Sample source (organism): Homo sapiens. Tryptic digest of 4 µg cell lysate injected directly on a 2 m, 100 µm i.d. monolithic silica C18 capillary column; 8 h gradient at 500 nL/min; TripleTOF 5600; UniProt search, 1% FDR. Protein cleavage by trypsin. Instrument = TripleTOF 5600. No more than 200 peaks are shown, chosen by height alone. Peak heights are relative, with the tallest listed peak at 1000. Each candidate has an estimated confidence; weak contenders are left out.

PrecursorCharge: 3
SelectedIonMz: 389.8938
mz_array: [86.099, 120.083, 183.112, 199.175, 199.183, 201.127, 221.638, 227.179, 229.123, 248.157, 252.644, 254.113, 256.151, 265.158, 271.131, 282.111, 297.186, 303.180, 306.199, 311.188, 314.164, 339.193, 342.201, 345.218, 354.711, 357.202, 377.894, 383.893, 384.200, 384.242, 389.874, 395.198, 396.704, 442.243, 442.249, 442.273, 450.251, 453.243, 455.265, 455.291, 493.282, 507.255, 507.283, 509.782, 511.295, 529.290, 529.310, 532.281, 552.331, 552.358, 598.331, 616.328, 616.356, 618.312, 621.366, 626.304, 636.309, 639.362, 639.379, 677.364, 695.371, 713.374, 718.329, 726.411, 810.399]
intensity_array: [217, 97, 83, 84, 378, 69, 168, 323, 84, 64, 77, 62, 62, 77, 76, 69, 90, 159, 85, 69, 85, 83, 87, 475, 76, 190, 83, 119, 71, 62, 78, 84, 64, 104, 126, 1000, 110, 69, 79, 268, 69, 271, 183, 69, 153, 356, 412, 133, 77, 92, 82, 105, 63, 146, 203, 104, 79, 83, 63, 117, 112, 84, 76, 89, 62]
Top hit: LLLDPSSPPTK
Assignment confidence: near certain
Monoisotopic mass: 1166.6547 Da
Explained intensity: 53%
Precursor neutral mass: 1166.660 Da
Residues whose order the peaks leave open: L3-D4, T10-K11
Peak identities: 248.157 (y2), 345.218 (y3), 442.273 (y4), 221.638 (y4^2), 529.290 (y5), 265.158 (y5^2), 616.328 (y6), 713.374 (y7), 357.202 (y7^2), 227.179 (b2), 455.291 (b4), 552.331 (b5), 639.379 (b6), 726.411 (b7), 511.295 (y5-H2O), 256.151 (y5-H2O^2), 598.331 (y6-H2O), 695.371 (y7-H2O), 810.399 (y8-H2O), 621.366 (b6-H2O), 199.183 (a2), 383.893 (p-H2O^3), 86.099 (L/I immonium)